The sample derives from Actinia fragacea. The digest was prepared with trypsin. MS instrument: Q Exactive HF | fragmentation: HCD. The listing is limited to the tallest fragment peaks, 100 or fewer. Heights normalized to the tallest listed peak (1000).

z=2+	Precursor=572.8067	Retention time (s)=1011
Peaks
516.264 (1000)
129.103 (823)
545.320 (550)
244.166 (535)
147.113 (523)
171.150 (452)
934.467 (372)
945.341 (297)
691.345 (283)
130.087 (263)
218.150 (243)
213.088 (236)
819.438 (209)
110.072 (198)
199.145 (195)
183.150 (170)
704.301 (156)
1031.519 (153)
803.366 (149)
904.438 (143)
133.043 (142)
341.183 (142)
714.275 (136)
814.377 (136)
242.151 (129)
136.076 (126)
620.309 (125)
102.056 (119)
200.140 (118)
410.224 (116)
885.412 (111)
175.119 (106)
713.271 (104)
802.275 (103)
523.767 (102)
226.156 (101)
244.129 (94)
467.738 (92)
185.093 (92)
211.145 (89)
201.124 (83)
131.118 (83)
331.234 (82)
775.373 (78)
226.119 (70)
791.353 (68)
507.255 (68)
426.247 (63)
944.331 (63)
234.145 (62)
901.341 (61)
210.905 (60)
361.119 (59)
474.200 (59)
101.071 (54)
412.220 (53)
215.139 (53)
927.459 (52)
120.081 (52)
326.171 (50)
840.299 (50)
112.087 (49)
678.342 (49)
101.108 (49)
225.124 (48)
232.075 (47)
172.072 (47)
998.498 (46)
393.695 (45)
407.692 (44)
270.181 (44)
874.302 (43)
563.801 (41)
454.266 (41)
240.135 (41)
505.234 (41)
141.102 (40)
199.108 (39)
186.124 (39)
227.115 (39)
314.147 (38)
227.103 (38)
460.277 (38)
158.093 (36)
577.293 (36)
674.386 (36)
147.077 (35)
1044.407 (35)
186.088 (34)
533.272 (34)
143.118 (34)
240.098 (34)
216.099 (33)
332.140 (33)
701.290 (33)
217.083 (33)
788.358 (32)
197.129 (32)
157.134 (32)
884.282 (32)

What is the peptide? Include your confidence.
LPDKAC[+57.0215]ELAK
Probability correct: 0.99

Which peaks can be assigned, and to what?
516.26 (y9++); 129.10 (y1-H2O+); 147.11 (y1+); 934.47 (y8+); 691.35 (y6+); 130.09 (y1-NH3+); 218.15 (y2+); 819.44 (y7+); 183.15 (a2+); 1031.52 (y9+); 133.04 (immonium C(cam)); 341.18 (PDK internal); 814.38 (b7+); 620.31 (y5+); 102.06 (immonium E); 200.14 (y2-H2O+); 410.22 (y7++); 467.74 (y8++); 211.15 (b2+); 201.12 (y2-NH3+); 331.23 (y3+); 507.26 (y9-H2O++); 361.12 (AC[+57.0215]E internal); 474.20 (AC[+57.0215]EL internal); 412.22 (PDKA internal); 927.46 (b8+); 326.17 (b3+); 101.11 (immonium K); 998.50 (b9+); 407.69 (b7++); 563.80 (parent-H2O++); 454.27 (b4+); 460.28 (y4+); 701.29 (PDKAC[+57.0215]E internal)

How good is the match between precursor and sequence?
The calculated m/z equals 572.8052; accordingly, the error equals +2.7 ppm.